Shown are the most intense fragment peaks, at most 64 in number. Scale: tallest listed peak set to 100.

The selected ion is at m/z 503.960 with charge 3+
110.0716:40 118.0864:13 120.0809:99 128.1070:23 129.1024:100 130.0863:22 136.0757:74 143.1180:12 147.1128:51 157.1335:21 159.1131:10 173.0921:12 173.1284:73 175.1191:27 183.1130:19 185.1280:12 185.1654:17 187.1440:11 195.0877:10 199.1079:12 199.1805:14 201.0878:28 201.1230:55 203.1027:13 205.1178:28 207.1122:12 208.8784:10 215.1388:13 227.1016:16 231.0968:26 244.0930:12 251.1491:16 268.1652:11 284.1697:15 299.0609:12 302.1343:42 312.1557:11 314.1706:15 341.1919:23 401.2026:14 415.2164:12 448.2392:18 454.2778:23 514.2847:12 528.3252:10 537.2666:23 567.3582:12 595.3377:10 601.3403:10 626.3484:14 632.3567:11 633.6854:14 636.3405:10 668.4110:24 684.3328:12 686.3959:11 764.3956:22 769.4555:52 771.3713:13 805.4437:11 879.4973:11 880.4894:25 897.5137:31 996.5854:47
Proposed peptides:
* VTEAIVQTTILGHK 50%
* VTEAIVQTTLLGHK 50%
I/L variants: identical fragment masses.
Neutral mass: 1508.858 Da
Fragment assignments for the leading candidate:
ion	m/z
y1	147.1128
y2	284.1697
y3	341.1919
y4	454.2778
y5	567.3582
y6	668.4110
y7	769.4555
y8	897.5137
y9	996.5854
b2	201.1230
b4	401.2026
b5	514.2847
y1-H2O	129.1024
y1-NH3	130.0863
y8-H2O	879.4973
y8-NH3	880.4894
b2-H2O	183.1130
b3-H2O	312.1557
b6-H2O	595.3377
a2	173.1284
int(TEA)	302.1343
int(EAI)	314.1706
int(TEAI)	415.2164
H immonium	110.0716

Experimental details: The specimen is from Pocillopora acuta. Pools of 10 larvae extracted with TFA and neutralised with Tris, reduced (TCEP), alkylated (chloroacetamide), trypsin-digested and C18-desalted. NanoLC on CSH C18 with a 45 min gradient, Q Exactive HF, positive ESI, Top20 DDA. Sample details: material: whole larvae (pool of 10); time: stage 4 settler. Proteins were proteolysed with trypsin. Fragment spectra were generated by HCD and measured on Q Exactive HF.